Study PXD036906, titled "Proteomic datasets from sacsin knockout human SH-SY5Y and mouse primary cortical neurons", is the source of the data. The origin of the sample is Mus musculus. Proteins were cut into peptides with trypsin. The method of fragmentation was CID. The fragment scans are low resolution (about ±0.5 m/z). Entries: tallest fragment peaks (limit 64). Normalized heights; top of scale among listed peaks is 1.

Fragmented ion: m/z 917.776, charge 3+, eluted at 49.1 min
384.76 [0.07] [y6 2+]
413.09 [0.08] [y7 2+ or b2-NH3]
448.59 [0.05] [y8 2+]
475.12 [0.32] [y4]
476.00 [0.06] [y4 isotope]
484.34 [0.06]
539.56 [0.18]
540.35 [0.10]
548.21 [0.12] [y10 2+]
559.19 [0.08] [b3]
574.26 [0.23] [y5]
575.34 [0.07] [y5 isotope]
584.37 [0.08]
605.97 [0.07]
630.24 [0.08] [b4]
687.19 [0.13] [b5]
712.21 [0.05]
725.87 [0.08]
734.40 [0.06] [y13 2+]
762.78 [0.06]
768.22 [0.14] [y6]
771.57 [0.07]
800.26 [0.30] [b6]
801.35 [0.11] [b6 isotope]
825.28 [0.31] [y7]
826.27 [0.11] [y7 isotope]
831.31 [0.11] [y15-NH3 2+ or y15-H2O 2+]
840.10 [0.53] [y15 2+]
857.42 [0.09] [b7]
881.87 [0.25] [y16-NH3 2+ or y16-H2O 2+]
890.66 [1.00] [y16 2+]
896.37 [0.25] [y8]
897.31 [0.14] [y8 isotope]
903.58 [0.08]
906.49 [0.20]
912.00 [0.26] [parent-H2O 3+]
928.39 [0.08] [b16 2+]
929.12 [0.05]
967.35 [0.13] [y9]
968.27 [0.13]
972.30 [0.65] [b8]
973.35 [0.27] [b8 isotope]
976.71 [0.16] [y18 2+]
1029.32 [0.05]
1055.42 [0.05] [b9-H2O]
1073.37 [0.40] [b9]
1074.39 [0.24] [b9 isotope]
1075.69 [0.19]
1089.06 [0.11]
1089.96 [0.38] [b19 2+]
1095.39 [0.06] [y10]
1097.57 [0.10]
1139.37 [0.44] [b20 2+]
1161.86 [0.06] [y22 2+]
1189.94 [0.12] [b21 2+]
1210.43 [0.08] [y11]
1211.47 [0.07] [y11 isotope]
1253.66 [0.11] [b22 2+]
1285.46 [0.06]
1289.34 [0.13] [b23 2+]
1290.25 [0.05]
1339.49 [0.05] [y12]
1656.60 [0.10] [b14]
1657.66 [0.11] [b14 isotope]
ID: (+229.16)-AEEAGIGDTPNQEDQAAGH(+57.02)VTQAR, probable, 90%
Share of listed intensity explained: 83% | Bond coverage: 21 of 23 | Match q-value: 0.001